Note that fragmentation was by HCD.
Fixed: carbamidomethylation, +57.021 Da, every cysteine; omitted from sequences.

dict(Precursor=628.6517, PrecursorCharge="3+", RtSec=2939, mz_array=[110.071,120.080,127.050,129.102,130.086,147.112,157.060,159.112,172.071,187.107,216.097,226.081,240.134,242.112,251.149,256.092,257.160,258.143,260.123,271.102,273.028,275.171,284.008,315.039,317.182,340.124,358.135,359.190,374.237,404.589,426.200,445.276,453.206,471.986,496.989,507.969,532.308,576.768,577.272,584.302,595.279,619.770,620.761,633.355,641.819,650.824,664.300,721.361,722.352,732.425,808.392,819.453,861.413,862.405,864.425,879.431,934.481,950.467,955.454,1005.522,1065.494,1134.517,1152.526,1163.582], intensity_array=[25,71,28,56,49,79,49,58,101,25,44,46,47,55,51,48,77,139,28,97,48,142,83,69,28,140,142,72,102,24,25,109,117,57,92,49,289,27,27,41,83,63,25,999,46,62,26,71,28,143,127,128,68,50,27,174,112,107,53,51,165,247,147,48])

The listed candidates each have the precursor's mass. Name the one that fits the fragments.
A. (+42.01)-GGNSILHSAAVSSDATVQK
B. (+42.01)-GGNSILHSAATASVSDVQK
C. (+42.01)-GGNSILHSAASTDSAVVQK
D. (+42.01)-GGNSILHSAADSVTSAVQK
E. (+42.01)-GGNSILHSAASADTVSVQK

D
Per candidate, the matched b and y ions number 15 for A, 15 for B, 15 for C, 24 for D and 15 for E.

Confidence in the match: confident, 99%
Peak identities: 110.07 [H immonium], 129.10 [y1-18], 130.09 [y1-17], 147.11 [y1], 157.06 [b2], 159.11 [internal-SV-28], 172.07 [internal-GN], 187.11 [internal-SV], 242.11 [internal-TSA-18], 251.15 [internal-LH], 257.16 [y2-18], 258.14 [y2-17], 260.12 [internal-TSA], 271.10 [b3], 275.17 [y2], 317.18 [y6^2+], 340.12 [b4-18], 358.14 [b4], 359.19 [internal-VTSA], 374.24 [y3], 445.28 [y4], 453.21 [b5-18], 532.31 [y5], 576.77 [b12^2+], 577.27 [b12^2+ 13C], 584.30 [b6], 633.36 [y6], 641.82 [y13-18^2+], 650.82 [y13^2+], 721.36 [b7], 732.43 [y7], 808.39 [b8], 819.45 [y8], 861.41 [b9-18], 862.41 [b9-17], 879.43 [b9], 934.48 [y9], 950.47 [b10], 1005.52 [y10], 1065.49 [b11], 1134.52 [b12-18], 1152.53 [b12], 1163.58 [y12]